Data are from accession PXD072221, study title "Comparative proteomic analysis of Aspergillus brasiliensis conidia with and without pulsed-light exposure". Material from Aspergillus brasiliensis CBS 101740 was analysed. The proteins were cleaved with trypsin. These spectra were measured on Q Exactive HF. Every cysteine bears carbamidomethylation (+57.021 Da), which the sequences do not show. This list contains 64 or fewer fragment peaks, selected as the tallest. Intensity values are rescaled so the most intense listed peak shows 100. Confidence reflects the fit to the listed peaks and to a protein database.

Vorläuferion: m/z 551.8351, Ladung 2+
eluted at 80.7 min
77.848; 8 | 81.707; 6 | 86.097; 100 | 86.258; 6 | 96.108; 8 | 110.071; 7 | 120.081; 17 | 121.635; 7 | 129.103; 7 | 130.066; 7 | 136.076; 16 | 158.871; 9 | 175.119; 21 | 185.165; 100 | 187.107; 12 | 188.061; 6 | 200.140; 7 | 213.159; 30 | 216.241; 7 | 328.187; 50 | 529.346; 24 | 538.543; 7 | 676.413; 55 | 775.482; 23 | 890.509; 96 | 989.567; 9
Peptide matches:
1) LVDVFAALVR (firm)
Calculated monoisotopic mass: 1101.6546 Da | Bond coverage: 5 of 9 | Protein's organism: Aspergillus brasiliensis | Neutral mass: 1101.656 Da | Order taken from the database: L1-V2, A6-V9
Peak identities: 175.119 y1 | 529.346 y5 | 676.413 y6 | 775.482 y7 | 890.509 y8 | 213.159 b2 | 328.187 b3 | 185.165 a2 | 86.097 immonium L/I | 120.081 immonium F